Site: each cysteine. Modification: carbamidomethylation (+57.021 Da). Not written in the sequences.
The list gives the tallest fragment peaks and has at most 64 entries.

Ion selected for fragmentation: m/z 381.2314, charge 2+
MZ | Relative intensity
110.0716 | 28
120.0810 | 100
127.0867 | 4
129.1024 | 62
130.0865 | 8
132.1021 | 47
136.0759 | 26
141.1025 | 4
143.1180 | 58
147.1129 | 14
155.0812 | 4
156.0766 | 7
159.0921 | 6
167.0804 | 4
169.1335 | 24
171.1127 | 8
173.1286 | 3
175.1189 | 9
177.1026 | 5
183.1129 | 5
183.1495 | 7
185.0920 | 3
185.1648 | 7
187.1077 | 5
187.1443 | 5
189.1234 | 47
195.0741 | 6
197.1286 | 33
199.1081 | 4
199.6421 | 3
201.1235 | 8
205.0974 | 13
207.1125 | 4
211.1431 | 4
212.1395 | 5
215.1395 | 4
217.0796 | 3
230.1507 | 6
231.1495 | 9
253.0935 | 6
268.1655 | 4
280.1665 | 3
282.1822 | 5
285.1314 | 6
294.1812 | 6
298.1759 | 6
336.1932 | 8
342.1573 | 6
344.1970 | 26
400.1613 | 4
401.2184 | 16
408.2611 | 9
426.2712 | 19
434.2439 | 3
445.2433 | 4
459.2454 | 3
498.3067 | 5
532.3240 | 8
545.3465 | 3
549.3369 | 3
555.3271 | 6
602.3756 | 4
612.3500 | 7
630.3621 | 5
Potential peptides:
1. KTPVFGI, probability 0.90
Cleavages seen: 4 of 6 | Protein match: Multifunctional protein URA2 (URA2, P07259) | Position in protein: 295-301 | Organism: Saccharomyces cerevisiae | Observed mass: 760.448 Da | Specificity: one end was not made by the enzyme
Marked peaks:
120.0810  immonium F
132.1021  y1
189.1234  y2
344.1970  internal PVF
426.2712  b4
401.2184  internal PVFG
408.2611  b4-H2O
171.1127  y2-H2O
336.1932  y3
612.3500  b6-H2O
230.1507  b2
298.1759  internal TPV
555.3271  b5-H2O
212.1395  b2-H2O
630.3621  b6
445.2433  internal TPVF
280.1665  internal TPV-H2O

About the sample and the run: This one is from Saccharomyces cerevisiae. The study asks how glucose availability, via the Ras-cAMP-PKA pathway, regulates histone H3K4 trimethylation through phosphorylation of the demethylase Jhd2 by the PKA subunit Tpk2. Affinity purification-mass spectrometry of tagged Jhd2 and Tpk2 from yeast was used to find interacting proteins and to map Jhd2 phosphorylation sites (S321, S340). Experimental condition: material: affinity-purified protein complexes from cell lysate; medium: YPD rich medium; time: grown to OD600 1.0; extract: anti-FLAG or IgG bead affinity purification, on-bead trypsin digest. The digesting enzyme was trypsin. Precursors were fragmented using HCD; instrument: Q Exactive HF.